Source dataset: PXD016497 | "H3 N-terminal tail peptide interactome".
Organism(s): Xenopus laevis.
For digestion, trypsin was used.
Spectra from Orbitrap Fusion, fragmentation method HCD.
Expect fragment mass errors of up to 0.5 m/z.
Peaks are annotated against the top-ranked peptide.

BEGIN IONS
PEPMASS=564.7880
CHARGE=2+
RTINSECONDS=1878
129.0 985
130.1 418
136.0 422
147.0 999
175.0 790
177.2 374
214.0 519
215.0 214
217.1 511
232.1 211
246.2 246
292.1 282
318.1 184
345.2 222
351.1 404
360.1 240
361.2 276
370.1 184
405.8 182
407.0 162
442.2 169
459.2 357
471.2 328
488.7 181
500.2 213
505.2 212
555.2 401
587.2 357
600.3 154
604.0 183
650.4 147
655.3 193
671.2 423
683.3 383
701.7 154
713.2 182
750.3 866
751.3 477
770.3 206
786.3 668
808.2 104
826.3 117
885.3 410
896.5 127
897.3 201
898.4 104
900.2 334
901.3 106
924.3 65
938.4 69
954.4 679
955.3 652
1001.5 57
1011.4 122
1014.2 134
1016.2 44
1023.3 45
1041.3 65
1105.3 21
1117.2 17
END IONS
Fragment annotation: 246.2 -> y2, 345.2 -> y3, 459.2 -> y4, 587.2 -> y5, 750.3 -> y6, 897.3 -> y7, 954.4 -> y8, 1041.3 -> y9, 175.0 -> b2, 232.1 -> b3, 129.0 -> y1-H2O, 442.2 -> y4-NH3, 1023.3 -> y9-H2O, 214.0 -> b3-H2O, 361.2 -> b4-H2O, 147.0 -> y1 or a2, 136.0 -> immonium Y, 751.3 -> y6 13C, 898.4 -> y7 13C
Candidate: SSGFYQNVVK (very high)
PTMs: none
Molecular formula: C51H77N13O16
Monoisotopic mass: 1127.5611 Da
Precursor mass error: +0.3 ppm
Intensity explained: 46%
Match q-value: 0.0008
Measured neutral mass: 1127.561 Da
Residues whose order the peaks leave open: V9-K10